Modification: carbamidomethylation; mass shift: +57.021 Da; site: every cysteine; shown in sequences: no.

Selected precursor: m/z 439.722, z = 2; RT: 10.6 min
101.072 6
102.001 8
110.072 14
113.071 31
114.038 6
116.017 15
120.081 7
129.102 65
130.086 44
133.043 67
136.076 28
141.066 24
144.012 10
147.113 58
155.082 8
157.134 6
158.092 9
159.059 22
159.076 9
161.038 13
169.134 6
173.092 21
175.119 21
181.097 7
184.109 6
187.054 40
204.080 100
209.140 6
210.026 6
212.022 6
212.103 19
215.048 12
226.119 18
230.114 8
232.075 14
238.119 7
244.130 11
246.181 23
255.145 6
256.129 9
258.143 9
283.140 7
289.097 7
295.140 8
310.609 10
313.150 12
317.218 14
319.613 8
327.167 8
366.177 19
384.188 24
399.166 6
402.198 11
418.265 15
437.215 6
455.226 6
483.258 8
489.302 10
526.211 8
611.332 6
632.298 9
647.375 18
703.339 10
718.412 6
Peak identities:
* 204.080 = a2
* 133.043 = a1
* 129.102 = y1-H2O
* 147.113 = y1
* 130.086 = y1-NH3
* 246.181 = y2
* 212.103 = internal-AGT-H2O
* 647.375 = y7
* 226.119 = internal-ATA-H2O
* 418.265 = y4
* 317.218 = y3
* 232.075 = b2
* 244.130 = internal-ATA
* 489.302 = y5
* 230.114 = internal-AGT
* 289.097 = b3
* 718.412 = y8
Match: CAGTATAVK, firm
Modified residues: only the fixed ones; Molecular formula: C35H63N11O13S; Explained intensity: 48%; Cleavages seen: 8 of 8; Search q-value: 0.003; Protein match: 3-hydroxyacyl-CoA dehydrogenase type-2 (scu, O18404)

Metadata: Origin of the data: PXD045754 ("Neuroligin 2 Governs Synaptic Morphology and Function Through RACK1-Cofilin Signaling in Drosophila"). Source species: Drosophila melanogaster. Sample details: extract: affinity pull-down. Digestion of the proteins employed trypsin. Fragmentation was carried out by HCD, with Q Exactive as the instrument.